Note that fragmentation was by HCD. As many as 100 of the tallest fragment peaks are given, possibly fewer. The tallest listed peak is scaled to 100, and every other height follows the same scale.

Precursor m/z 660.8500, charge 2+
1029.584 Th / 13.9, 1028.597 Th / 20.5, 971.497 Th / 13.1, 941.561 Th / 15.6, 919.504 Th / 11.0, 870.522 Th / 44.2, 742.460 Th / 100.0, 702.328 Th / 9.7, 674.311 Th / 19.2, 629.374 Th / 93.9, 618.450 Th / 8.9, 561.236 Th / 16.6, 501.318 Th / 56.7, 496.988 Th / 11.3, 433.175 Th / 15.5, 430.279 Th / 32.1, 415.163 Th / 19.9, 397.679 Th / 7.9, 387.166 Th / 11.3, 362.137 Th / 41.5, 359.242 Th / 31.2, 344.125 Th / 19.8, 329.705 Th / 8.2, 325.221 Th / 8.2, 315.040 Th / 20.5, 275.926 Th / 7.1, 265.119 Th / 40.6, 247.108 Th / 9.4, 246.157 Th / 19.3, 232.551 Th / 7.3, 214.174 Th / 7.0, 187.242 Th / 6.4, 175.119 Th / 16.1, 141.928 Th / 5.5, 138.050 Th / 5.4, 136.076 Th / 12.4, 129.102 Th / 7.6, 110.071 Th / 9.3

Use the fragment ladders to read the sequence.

In neutral form, the 2+ precursor at m/z 660.8500 has a mass of 1319.685 Da.

y ions: C-terminus first, starting mass water plus a proton (19.018):
y1 175.119: +156.101 = R
y2 246.157: +71.038 = A
y3 359.242: +113.085 = L/I
y4 430.279: +71.037 = A
y5 501.318: +71.039 = A
y6 629.374: +128.056 = Q
y7 742.460: +113.086 = L/I
y8 870.522: +128.062 = Q
y9 941.561: +71.039 = A
y10 1028.597: +87.036 = S
Mass difference, last y ion to MH+: 292.10 = possibly E + Y (order not shown)

Partial sequence: <292.10>SAQLQAALAR. I and L are not distinguished.

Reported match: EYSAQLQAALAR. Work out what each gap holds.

Gap 292.10 -> EY (292.106)
The whole peptide comes to 1319.683 Da, against 1319.685 measured.

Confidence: 99%
Assignments:
Y immonium 136.08
y1 175.12
y2 246.16
a2 265.12
y3 359.24
b3-H2O 362.14
y4 430.28
b4-H2O 433.18
y5 501.32
b5-H2O 561.24
y6 629.37
b6-H2O 674.31
y7 742.46
y8 870.52
y9 941.56
y10 1028.60